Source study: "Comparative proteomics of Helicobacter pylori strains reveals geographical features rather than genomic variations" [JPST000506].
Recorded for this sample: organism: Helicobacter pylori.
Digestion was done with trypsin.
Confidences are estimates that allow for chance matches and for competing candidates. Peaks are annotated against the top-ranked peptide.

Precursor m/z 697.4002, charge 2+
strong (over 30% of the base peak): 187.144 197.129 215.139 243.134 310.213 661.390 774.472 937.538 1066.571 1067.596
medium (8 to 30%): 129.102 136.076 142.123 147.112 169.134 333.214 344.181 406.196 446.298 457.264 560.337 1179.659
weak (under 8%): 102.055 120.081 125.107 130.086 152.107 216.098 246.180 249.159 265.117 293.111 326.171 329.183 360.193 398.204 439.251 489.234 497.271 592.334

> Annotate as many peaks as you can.
- 147.112: y1 +K
- 246.180: y2 +V
- 333.214: y3 +S
- 446.298: y4 +L
- 560.337: y5 +N
- 661.390: y6 +T
- 774.472: y7 +L
- 937.538: y8 +Y
- 1066.571: y9 +E
- 1179.659: y10 +L
- 215.139: b2 +LT
- 457.264: b4 +LE
- 129.102: y1-H2O
- 130.086: y1-NH3
- 197.129: b2-H2O
- 310.213: b3-H2O
- 439.251: b4-H2O
- 187.144: a2
- 216.098: internal-TN
- 243.134: internal-LE
- 265.117: internal-EY-CO
- 293.111: internal-EY
- 326.171: internal-TLE-H2O
- 329.183: internal-LTN
- 344.181: internal-TLE
- 406.196: internal-LEY
- 102.055: E immonium
- 136.076: Y immonium

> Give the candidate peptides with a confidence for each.
LTLEYLTNLSVK
Estimated probability: 99%

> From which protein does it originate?
Outer-membrane protein of the hefABC efflux system (hefA, A0A238GUZ6, Helicobacter pylori), residues 263 to 274 (other genes whose proteins hold it: 24).

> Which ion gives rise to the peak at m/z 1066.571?
At m/z 1066.571: y9, corresponding to the last 9 residues (EYLTNLSVK), charge 1+.